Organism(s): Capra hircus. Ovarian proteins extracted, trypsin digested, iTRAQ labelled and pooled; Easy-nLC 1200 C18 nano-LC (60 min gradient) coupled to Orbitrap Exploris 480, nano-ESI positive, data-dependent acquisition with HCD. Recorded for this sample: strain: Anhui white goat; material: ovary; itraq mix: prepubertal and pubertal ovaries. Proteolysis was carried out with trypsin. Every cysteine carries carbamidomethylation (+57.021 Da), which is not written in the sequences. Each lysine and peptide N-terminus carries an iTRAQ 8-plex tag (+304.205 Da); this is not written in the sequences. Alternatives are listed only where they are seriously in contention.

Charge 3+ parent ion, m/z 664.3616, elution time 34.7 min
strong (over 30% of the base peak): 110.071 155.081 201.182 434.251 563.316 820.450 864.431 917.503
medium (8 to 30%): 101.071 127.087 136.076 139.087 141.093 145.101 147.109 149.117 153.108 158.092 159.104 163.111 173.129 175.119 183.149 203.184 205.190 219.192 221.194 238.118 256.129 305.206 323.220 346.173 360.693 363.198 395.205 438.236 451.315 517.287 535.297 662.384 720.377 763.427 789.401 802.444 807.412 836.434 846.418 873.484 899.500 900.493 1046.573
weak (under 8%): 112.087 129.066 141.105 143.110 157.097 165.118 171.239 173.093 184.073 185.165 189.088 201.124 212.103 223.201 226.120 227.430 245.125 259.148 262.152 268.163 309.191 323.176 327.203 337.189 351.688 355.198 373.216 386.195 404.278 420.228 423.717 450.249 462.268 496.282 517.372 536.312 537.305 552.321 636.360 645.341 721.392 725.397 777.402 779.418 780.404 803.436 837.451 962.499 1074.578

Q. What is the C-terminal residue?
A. Arginine (R)

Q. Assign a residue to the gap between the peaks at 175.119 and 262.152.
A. Subtraction gives 87.033, which matches the residue mass of serine (S) (87.032).

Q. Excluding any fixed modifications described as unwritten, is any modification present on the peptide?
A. None.

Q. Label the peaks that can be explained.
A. 175.119 -> y1; 262.152 -> y2; 363.198 -> y3; 462.268 -> y4; 563.316 -> y5; 662.384 -> y6; 763.427 -> y7; 820.450 -> y8; 917.503 -> y9; 636.360 -> y13++; 779.418 -> y16++; 434.251 -> b1; 535.297 -> b2; 720.377 -> b4; 807.412 -> b5; 864.431 -> b6; 1074.578 -> b8; 158.092 -> y1-NH3; 245.125 -> y2-NH3; 346.173 -> y3-NH3; 323.176 -> y6-NH3++; 373.216 -> y7-H2O++; 802.444 -> y8-H2O; 803.436 -> y8-NH3; 899.500 -> y9-H2O; 900.493 -> y9-NH3; 450.249 -> y9-H2O++; 517.287 -> b2-H2O; 645.341 -> b3-H2O; 789.401 -> b5-H2O; 846.418 -> b6-H2O; 1046.573 -> a8; 127.087 -> internal GP-CO; 155.081 -> internal GP; 173.129 -> internal TV-CO; 189.088 -> internal TS; 201.124 -> internal TV; 238.118 -> internal PGT-H2O; 256.129 -> internal PGT; 268.163 -> internal GPL; 355.198 -> internal SGPL; 101.071 -> imm Q; 112.087 -> imm R-NH3

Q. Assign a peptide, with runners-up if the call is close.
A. ETQGSGPLPGTVTVTSR - secure, 99%

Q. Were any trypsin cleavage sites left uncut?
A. Count: 0.

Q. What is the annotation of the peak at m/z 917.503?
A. The peak at m/z 917.503 comes from y9, that is, the last 9 residues (PGTVTVTSR), charge 1+.